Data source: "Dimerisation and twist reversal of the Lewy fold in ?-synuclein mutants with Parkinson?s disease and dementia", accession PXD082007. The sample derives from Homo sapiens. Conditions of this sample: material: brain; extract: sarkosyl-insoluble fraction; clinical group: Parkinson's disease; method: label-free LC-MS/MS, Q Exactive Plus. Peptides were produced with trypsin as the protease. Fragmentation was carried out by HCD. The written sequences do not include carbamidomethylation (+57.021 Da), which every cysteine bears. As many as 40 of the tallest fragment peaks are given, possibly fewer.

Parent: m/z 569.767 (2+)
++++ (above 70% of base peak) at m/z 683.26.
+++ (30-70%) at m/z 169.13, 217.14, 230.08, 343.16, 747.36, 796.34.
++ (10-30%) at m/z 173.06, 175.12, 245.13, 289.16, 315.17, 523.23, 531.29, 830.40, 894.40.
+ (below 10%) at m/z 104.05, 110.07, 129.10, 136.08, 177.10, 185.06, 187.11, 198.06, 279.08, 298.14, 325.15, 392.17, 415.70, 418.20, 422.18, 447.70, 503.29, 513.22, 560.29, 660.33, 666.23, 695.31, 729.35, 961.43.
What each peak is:
y1+ +R 175.12
y2+ +N 289.16
y3+ +E 418.20
y4+ +L 531.29
y5+ +E 660.33
y6+ +S 747.36
y7+ +M(+15.99) 894.40
y7++ 447.70
y8++ +M 513.22
b2+ +LM 245.13
b3+ +M(+15.99) 392.17
y6-H2O+ 729.35
y7-CH4SO+ 830.40
y7-CH4SO++ 415.70
y8-CH4SO+ 961.43
a2+ 217.14
imm M 104.05
Peptide matches:
1) LMM(+15.99)SELENR (confidence 99%)
Modified residues: oxidation on M3 | Chemical formula: C45H79N13O17S2 | Monoisotopic mass: 1137.5158 Da | Matched intensity: 35% | Neutral mass: 1137.519 Da
Likely interfering peptide: DGGLICTSCR, charge 2, m/z 569.75; its peaks: b2+ 173.06, b3+ 230.08, b4+ 343.16, y3+ 422.18, y4+ 523.23, y5+ 683.26, y6+ 796.34